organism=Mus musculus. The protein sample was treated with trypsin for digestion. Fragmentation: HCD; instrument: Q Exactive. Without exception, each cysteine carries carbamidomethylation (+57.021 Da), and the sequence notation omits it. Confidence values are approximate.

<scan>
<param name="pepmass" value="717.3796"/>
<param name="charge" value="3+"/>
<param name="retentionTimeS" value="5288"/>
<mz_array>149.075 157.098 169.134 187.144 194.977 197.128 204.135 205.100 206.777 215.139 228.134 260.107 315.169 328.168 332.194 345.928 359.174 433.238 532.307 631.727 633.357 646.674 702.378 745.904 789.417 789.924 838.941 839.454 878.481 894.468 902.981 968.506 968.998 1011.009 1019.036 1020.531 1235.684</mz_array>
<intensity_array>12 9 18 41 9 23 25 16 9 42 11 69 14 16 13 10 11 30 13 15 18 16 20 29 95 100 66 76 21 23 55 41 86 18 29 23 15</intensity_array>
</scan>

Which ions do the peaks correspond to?
204.135 [y2]; 332.194 [y3]; 433.238 [y4]; 532.307 [y5]; 633.357 [y6]; 702.378 [y12^2]; 745.904 [y13^2]; 789.417 [y14^2]; 838.941 [y15^2]; 902.981 [y16^2]; 968.506 [y17^2]; 1019.036 [y18^2]; 215.139 [b2]; 315.169 [y3-17]; 894.468 [y16-17^2]; 197.128 [b2-18]; 328.168 [b3-18]; 187.144 [a2]; 228.134 [QV internal]; 260.107 [MQ internal]; 359.174 [MQV internal]; 789.924 [y14^2 M+1]

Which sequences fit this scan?
LTMQVSSLQREPFTVTQGK (0.99)

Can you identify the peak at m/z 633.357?
m/z 633.357 is labelled y6, which refers to the last 6 residues (TVTQGK), charge 1+.

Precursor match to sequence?
-1.5 ppm, based on a calculated m/z of 717.3807.

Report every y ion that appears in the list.
y2, y3, y4, y5, y6, y12, y13, y14, y15, y16, y17 and y18.